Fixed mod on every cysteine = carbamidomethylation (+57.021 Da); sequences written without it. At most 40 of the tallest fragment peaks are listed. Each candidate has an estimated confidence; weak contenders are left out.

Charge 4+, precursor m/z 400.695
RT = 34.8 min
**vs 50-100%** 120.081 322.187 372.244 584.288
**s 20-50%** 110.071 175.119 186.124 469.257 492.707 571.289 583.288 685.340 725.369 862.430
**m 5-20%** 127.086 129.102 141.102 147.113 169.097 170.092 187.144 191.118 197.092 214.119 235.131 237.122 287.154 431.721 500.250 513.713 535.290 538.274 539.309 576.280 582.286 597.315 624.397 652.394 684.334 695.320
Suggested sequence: NVNMAAHHGAGAFFR (prob. 99%)
Theoretical neutral mass: 1598.7525 Da
Explained intensity: 52%
Species: Homo sapiens
Fragment matches:
175.12 y1 +R
322.19 y2 +F
469.26 y3 +F
235.13 y3(2+)
597.32 y5 +GA
725.37 y7 +GA
862.43 y8 +H
431.72 y8(2+)
500.25 y9(2+) +H
571.29 y11(2+) +AA
214.12 b2 +NV
197.09 b2-NH3
186.12 a2
110.07 imm. H
120.08 imm. F

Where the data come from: Organism of origin: Homo sapiens. Fragmentation by HCD.